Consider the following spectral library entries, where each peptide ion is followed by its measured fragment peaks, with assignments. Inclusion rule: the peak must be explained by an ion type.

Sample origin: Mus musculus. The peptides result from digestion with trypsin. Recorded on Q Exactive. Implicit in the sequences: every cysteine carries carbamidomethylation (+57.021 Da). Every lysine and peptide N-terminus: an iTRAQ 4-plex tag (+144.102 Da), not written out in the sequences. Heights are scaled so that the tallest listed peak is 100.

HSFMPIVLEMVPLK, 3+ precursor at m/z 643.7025
(104.053 11) M immonium
(110.071 6) H immonium
(120.081 27) F immonium
(145.108 11) intact tag
(183.149 11) int(PI-CO)
(185.165 4) int(IV-CO)
(211.144 12) int(PI)
(213.160 6) int(IV)
(243.134 13) int(LE)
(251.180 9) y(3)++
(291.215 57) y(1)
(324.159 5) b(4)++
(342.183 9) int(MPI)
(369.200 4) b(2)
(372.685 20) b(5)++
(404.299 24) y(2)
(429.226 18) b(6)++
(478.761 16) b(7)++
(498.260 4) b(3)-H2O
(501.352 100) y(3)
(516.270 16) b(3)
(600.421 13) y(4)
(619.315 10) a(4)
(647.310 67) b(4)
(731.462 5) y(5)
(744.363 5) b(5)
(829.452 5) a(6)
(857.446 43) b(6)
(860.504 4) y(6)
(928.519 4) a(7)
(956.515 26) b(7)
(1198.644 4) b(9)
How sure: confident, 99%

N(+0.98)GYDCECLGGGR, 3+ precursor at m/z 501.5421
(102.055 14) E immonium
(133.043 31) C(cam) immonium
(136.076 6) Y immonium
(145.109 12) intact tag
(158.092 19) y(1)-NH3
(175.119 27) y(1)
(215.114 9) y(2)-NH3
(260.136 38) b(1)
(272.135 9) y(3)-NH3
(289.162 13) y(3)
(290.080 6) int(CE)
(317.158 8) b(2)
(329.157 14) y(4)-NH3
(346.183 100) y(4)
(442.241 5) y(5)-NH3
(452.225 15) a(3)
(459.267 52) y(5)
(480.221 30) b(3)
(595.248 67) b(4)
(602.272 4) y(6)-NH3
(619.298 36) y(6)
(727.284 12) a(5)
(730.330 4) y(7)-H2O
(748.340 8) y(7)
(755.279 19) b(5)
(856.329 7) a(6)
(884.320 14) b(6)
How sure: confident, 99%

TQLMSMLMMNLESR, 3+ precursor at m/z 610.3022
(104.053 35) M immonium
(175.119 38) y(1)
(245.125 14) y(2)-NH3
(262.151 48) y(2)
(332.161 12) int(LMS)
(359.173 9) int(MNL)
(374.217 29) b(2)
(391.194 18) y(3)
(459.304 13) a(3)
(487.299 60) b(3)
(504.279 17) y(4)
(601.292 11) y(5)-NH3
(618.327 54) y(5)
(687.367 100) b(5)-H2O
(705.371 65) b(5)
(749.361 62) y(6)
(818.400 41) b(6)-H2O
(836.408 23) b(6)
(880.404 51) y(7)
(949.496 17) b(7)
(993.489 14) y(8)
How sure: confident, 99%

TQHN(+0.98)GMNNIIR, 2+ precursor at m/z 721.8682
(110.071 19) H immonium
(145.108 58) intact tag
(175.119 65) y(1)
(218.161 22) a(1)
(229.092 6) int(NN)
(246.156 27) b(1)
(271.176 9) y(2)-NH3
(288.203 22) y(2)
(374.216 17) b(2)
(417.156 6) int(GMNN)
(464.707 10) b(7)++
(483.279 13) a(3)
(498.302 6) y(4)-NH3
(511.275 7) b(3)
(521.729 9) b(8)++
(626.301 13) b(4)
(817.435 100) y(7)
(915.435 12) y(8)-NH3
(932.461 77) y(8)
(1069.519 24) y(9)
(1197.574 8) y(10)
How sure: confident, 99%